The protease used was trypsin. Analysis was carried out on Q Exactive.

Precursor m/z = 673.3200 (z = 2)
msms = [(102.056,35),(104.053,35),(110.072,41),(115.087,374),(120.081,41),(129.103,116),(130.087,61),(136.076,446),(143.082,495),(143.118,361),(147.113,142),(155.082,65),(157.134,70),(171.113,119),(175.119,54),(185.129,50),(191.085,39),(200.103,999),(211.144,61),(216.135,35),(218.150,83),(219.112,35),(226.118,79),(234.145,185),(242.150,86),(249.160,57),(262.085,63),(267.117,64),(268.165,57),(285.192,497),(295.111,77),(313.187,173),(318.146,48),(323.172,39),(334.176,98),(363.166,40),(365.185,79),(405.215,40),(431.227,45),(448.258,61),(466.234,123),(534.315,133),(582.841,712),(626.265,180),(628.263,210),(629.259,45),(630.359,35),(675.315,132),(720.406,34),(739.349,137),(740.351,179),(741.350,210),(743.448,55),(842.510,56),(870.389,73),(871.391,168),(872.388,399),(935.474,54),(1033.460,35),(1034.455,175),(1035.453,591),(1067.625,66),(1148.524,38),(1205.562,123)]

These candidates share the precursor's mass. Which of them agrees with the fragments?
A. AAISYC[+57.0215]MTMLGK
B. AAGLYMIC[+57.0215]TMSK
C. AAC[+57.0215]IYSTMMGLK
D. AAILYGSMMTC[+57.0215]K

B, sequence AAGLYMIC[+57.0215]TMSK. b and y ions that find a matching peak: 3 for A, 11 for B, 3 for C and 2 for D.

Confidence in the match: firm, 99%
Labelled peaks:
* 104.053 = imm M
* 115.087 = a2
* 129.103 = y1-H2O
* 130.087 = y1-NH3
* 136.076 = imm Y
* 143.082 = b2
* 147.113 = y1
* 200.103 = b3
* 216.135 = y2-H2O
* 234.145 = y2
* 242.150 = int. AGL
* 285.192 = a4
* 313.187 = b4
* 334.176 = int. GLY
* 365.185 = y3
* 405.215 = int. AGLY
* 466.234 = y4
* 626.265 = y5
* 739.349 = y6
* 870.389 = y7
* 1033.460 = y8